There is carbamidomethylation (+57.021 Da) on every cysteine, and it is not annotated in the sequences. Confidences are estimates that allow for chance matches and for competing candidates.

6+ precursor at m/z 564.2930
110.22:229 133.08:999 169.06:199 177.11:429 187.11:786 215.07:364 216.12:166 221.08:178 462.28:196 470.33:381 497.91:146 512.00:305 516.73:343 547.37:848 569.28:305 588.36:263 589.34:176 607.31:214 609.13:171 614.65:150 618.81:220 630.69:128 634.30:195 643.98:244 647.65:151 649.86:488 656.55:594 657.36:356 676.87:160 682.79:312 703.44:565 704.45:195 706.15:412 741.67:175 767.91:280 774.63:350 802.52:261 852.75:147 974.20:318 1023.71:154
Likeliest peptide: VDVSQIKEHAEVVGADGVHVGTVDHVDGDRIK (90%)
Calculated monoisotopic mass: 3379.7120 Da | Precursor mass error: +0.7 ppm | Intensity explained: 51% | Measured neutral mass: 3379.714 Da
Annotated peaks: 110.22: H immonium, 187.11: a2+, 215.07: b2+, 470.33: y8++, 588.36: y5+, 607.31: y17+++, 618.81: b11++, 630.69: y18+++, 649.86: y19+++, 656.55: y12++, 682.79: y20+++, 703.44: y6+, 704.45: y6+ iso1, 706.15: y13++, 774.63: y14++, 802.52: y7+, 852.75: y16++, 974.20: y19++, 1023.71: y20++

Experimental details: Species listed for the study: Rhizobium sp. Leaf68 and Sphingomonas sp. Leaf257. Digested with trypsin. Setup: Orbitrap Fusion, HCD. Low-resolution MS/MS; allow 0.5 m/z on fragment masses.